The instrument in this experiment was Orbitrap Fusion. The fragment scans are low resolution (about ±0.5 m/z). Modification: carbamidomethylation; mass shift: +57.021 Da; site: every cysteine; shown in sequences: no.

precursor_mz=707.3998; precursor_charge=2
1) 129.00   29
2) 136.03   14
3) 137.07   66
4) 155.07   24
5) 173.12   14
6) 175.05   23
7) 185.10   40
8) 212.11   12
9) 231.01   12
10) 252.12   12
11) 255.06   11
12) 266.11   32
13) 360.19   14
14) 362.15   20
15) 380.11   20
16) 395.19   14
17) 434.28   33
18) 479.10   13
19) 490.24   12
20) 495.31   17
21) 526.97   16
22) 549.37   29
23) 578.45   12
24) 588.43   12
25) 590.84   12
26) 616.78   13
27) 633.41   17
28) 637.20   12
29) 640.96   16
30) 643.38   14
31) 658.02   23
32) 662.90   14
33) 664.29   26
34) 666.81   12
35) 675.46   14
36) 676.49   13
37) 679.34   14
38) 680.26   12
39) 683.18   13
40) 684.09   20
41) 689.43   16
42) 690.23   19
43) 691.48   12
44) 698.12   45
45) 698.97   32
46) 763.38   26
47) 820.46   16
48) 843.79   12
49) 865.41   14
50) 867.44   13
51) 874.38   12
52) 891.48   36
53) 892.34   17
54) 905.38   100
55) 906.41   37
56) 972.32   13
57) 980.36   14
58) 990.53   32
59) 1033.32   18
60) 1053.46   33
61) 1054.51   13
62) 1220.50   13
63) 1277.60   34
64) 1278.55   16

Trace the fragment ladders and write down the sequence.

Neutral mass 1412.785 Da (precursor m/z 707.3998, 2+).

y series | from C-terminus | start H2O + H+ (19.018):
y? 185.10: +166.08 = a gap of unknown composition
y? 434.28: +249.18 = a gap of unknown composition
y? 549.37: +115.09 = D
y? 664.29: +114.92 = D
y? 763.38: +99.09 = V
y? 891.48: +128.10 = K/Q
y? 990.53: +99.05 = V
y? 1220.50: +229.97 = tentatively D + D, or E + T, or M + V, order unknown
y? 1277.60: +57.10 = G
From the final y ion to the full peptide (MH+): 136.19 = a gap of unknown composition

b ladder as read from the N-terminus, with a proton (1.007) as the base:
b? 865.41: +864.40 = a gap of unknown composition
b? 980.36: +114.95 = D
Subtract the last b ion from the whole peptide (MH+, less water): 415.42 = a gap of unknown composition

Reading, N- to C-terminus: [136.19 Da]G[229.97 Da]V(K/Q)VDD[249.18 Da][166.08 Da] (unresolved stretches are given as masses).

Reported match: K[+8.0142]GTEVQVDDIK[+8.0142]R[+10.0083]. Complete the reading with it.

K[+8.0142] accounts for the 136.19 gap (calc. 136.109).
TE accounts for the 229.97 gap (calc. 230.090).
IK[+8.0142] accounts for the 249.18 gap (calc. 249.193).
R[+10.0083] accounts for the 166.08 gap (calc. 166.109).
The peptide's calculated mass is 1412.783 Da.

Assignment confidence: 99%
Ions assigned:
- 185.10: y1
- 434.28: y3
- 495.31: a5
- 549.37: y4
- 664.29: y5
- 698.12: precursor-H2O²⁺
- 763.38: y6
- 865.41: b8
- 891.48: y7
- 892.34: y7 M+1
- 980.36: b9
- 990.53: y8
- 1220.50: y10
- 1277.60: y11
- 1278.55: y11 M+1